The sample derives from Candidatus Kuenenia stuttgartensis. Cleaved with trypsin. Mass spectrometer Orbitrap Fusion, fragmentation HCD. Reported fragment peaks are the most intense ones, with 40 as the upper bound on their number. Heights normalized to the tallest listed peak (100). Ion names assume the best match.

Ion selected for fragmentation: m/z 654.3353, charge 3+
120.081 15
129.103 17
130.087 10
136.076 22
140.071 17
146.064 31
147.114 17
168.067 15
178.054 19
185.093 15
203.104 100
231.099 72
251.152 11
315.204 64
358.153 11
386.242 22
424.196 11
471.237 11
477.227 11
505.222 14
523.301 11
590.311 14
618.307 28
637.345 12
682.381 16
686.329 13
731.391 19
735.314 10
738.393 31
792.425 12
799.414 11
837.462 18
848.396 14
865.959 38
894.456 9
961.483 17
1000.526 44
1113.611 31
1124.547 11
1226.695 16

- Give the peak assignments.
  y1 +K 147.11
y3 +PA 315.20
y4 +A 386.24
y5 +H 523.30
y6 +N 637.35
y7 +T 738.39
y8 +V 837.46
y9 +Y 1000.53
y10 +I 1113.61
y11 +L 1226.70
y12++ +H 682.38
y14++ +GY 792.43
y15++ +F 865.96
b2 +TE 231.10
b6 735.31
b7 +L 848.40
b8 +I 961.48
b9 +Y 1124.55
y1-H2O 129.10
y1-NH3 130.09
a2 203.10
int HL 251.15
int GYH 358.15
int TNHA 424.20
int GYHL 471.24
int FGYH 505.22
Imm-F 120.08
Imm-Y 136.08

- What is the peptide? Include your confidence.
  TEFGYHLIYVTNHAPAK, confident